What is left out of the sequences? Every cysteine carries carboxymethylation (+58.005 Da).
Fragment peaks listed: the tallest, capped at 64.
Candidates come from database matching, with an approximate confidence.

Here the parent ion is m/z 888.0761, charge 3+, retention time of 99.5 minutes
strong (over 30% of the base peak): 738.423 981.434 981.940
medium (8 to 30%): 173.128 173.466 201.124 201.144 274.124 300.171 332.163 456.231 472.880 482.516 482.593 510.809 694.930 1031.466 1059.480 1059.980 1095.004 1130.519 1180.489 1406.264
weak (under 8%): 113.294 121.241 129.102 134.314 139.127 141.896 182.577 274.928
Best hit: SIMAAAGVPVVEGYHGEDQSDQCLK
Confidence: 90%
Modifications: only the fixed ones; Precursor error: +0.5 ppm; Explained intensity: 48%; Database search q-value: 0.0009; Protein: Methylcrotonoyl-CoA carboxylase subunit alpha, mitochondrial (MCCC1, Q96RQ3); Protein's organism: Homo sapiens; Order not shown by the fragments: S1-I2, G7-V8, P9-H15, G16-K25
Marked peaks: 981.940 -> y17^2 13C; 981.434 -> y17^2; 1059.980 -> y19^2 13C; 201.124 -> b2; 1095.004 -> y20^2; 173.128 -> a2; 1059.480 -> y19^2; 1130.519 -> y21^2; 456.231 -> b5-H2O; 1180.489 -> y10; 332.163 -> b3; 274.124 -> int. MAA; 129.102 -> y1-H2O

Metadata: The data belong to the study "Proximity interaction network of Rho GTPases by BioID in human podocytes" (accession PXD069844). The sample originates from Homo sapiens. The sample: material: immortalized podocytes, streptavidin pulldown; treatment: BioID bait Rac1; genotype: nucleotide-free mutant. Cleaved with trypsin. Data were collected on Orbitrap Fusion.